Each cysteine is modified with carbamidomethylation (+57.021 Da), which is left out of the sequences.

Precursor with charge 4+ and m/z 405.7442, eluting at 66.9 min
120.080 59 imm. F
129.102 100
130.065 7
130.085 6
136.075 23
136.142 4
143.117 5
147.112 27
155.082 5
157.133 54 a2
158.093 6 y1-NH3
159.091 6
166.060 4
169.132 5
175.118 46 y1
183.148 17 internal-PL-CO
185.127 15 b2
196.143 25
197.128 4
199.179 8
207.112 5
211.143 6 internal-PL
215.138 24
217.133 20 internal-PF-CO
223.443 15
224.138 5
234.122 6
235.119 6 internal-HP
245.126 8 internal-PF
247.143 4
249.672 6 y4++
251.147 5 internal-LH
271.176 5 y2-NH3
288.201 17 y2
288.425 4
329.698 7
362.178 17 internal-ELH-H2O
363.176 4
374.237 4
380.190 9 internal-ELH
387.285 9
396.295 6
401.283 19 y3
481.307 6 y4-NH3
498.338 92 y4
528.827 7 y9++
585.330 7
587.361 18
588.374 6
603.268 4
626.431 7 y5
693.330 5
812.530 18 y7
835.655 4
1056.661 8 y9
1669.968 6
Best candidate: ALELHPFSVKPLLR
Certainty: 0.99
PTMs: none
Calculated mass: 1618.9559 Da
Explained intensity: 55%
Cleavages seen: 8 of 13
Precursor neutral mass: 1618.948 Da
Order not shown by the fragments: A1-L2, E3-H5, P6-F7, S8-V9

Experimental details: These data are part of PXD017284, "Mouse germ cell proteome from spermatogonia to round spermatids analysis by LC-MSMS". The sample analysed here came from Mus musculus. The digesting enzyme was trypsin. Note that the data were acquired on Q Exactive HF with HCD fragmentation.